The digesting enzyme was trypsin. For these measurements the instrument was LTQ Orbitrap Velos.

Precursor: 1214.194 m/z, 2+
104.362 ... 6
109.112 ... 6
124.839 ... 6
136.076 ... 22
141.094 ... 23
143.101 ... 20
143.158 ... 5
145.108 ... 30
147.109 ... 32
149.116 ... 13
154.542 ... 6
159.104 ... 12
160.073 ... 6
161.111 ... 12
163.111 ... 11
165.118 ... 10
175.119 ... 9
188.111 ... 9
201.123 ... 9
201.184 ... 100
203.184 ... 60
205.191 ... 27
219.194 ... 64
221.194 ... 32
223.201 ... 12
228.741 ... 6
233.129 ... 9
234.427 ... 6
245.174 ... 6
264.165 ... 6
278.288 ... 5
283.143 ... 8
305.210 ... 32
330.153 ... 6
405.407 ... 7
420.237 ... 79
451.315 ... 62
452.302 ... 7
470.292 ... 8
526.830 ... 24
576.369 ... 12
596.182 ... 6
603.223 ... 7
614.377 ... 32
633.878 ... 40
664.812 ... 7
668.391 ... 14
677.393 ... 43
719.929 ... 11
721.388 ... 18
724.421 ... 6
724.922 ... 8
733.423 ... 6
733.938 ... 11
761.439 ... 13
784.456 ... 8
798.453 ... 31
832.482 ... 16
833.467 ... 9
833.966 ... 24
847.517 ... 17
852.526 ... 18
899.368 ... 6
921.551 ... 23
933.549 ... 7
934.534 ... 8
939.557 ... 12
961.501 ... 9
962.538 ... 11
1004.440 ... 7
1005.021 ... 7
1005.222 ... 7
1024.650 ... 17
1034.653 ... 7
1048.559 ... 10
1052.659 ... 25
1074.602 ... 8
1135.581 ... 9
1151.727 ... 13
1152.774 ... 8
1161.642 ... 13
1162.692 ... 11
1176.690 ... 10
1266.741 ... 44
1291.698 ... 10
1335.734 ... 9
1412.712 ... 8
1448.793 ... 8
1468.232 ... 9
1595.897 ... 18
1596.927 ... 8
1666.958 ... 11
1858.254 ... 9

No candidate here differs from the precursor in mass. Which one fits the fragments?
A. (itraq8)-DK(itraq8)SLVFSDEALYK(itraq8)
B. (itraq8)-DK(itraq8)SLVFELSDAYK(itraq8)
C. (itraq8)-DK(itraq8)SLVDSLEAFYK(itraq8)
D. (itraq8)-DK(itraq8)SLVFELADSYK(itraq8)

(C)
Matched b and y ions stand at 7 for A, 7 for B, 19 for C and 7 for D.

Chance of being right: 99%
Explained peaks: y1 (451.315) | y2 (614.377) | y3 (761.439) | y4 (832.482) | y6 (1074.602) | y7 (1161.642) | b1 (420.237) | b2 (852.526) | b3 (939.557) | b4 (1052.659) | b5 (1151.727) | b6 (1266.741) | b6^2 (633.878) | b7^2 (677.393) | b8^2 (733.938) | b9 (1595.897) | b9^2 (798.453) | b10 (1666.958) | b10^2 (833.966) | b3-H2O (921.551) | b4-H2O (1034.653) | b7-H2O^2 (668.391) | b8-H2O^2 (724.922) | a4 (1024.650) | imm Y (136.076) | whole tag (305.210)